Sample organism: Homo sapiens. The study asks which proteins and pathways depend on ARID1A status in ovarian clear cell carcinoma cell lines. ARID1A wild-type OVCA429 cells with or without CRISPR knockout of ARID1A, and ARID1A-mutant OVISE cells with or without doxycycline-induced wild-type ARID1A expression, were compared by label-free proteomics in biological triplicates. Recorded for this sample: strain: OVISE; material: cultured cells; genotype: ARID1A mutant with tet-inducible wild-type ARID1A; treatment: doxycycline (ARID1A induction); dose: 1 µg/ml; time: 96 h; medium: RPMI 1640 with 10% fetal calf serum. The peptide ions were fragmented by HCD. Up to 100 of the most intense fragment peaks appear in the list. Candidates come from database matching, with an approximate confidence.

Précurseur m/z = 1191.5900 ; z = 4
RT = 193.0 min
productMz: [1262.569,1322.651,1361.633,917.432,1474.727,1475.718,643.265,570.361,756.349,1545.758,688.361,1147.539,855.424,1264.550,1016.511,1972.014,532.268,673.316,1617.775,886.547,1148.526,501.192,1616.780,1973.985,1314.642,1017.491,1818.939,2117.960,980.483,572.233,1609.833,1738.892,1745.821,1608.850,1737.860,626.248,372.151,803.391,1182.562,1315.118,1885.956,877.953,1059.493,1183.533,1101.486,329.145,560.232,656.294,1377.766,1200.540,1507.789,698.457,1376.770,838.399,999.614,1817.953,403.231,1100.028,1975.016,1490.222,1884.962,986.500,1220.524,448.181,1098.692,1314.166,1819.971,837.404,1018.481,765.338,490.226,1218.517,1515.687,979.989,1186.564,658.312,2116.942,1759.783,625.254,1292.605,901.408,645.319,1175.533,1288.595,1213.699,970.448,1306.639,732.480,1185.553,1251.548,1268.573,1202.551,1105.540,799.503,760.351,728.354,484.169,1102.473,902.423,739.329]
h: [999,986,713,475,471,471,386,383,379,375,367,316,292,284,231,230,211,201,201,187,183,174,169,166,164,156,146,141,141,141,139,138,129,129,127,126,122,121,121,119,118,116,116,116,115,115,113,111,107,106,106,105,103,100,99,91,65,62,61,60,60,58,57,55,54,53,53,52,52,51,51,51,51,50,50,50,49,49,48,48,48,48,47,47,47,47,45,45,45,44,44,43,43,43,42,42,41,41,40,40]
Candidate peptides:
- PFFLDDRRTPAKMC(cam)LNRTSQENISFETMYDVLSTKPVLNK at M+1 | 40%
- PFFLDDRRTPAKMC(cam)LN(deam)RTSQENISFETMYDVLSTKPVLNK | 20%
- PFFLDDRRTPAKMC(cam)LNRTSQEN(deam)ISFETMYDVLSTKPVLNK | 15%
- PFFLDDRRTPAKMC(cam)LNRTSQ(deam)ENISFETMYDVLSTKPVLNK | 15%
Source protein: Acid ceramidase (ASAH1, Q13510)
Residues: 327-366
Organism: Homo sapiens
Precursor neutral mass: 4762.331 Da (M+1 peak)
Marked peaks for the first candidate: 570.361 y5 | 698.457 y6 | 799.503 y7 | 855.424 b21+++ | 886.547 y8 | 986.500 y17++ | 999.614 y9 | 1098.692 y10 | 1213.699 y11 | 1314.166 y23-NH3++ | 1322.651 y23++ | 1376.770 y12 | 1377.766 y12 13C | 1507.789 y13 | 1608.850 y14 | 1884.962 y16 | 1885.956 y16 13C | 1972.014 y17